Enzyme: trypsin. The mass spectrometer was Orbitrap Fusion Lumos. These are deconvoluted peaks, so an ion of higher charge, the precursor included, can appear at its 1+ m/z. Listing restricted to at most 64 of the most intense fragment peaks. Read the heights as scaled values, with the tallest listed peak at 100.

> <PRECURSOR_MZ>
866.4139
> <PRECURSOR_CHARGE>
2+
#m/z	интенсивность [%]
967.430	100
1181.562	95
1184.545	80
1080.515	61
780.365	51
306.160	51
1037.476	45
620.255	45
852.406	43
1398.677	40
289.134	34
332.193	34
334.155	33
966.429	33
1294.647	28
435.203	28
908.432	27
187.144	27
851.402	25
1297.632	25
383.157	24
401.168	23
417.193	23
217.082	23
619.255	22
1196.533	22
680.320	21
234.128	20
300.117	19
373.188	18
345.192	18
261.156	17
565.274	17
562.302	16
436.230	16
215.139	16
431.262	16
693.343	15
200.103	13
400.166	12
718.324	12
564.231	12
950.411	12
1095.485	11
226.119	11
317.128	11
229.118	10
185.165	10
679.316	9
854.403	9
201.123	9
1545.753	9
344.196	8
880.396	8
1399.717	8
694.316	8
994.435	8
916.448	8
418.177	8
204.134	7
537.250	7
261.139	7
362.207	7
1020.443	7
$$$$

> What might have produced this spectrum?
WFTLFENTMMVAGGK (confident)

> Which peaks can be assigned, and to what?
{"y2": 204.134, "y3": 261.156, "y4": 332.193, "y5": 431.262, "y6": 562.302, "y7": 693.343, "y9": 908.432, "y10": 1037.476, "y11": 1184.545, "y12": 1297.632, "y13": 1398.677, "y14": 1545.753, "b2": 334.155, "b3": 435.203, "y10-NH3": 1020.443, "b3-H2O": 417.193, "a2": 306.160, "int. FTL-H2O": 344.196, "int. FTL": 362.207}

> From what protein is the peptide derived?
D-arabinono-1,4-lactone oxidase (ALO1, P54783), residues 432 to 446.

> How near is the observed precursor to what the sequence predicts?
That is an error of -1.6 ppm, since the calculated m/z is 866.4153.

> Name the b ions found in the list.
b2 and b3.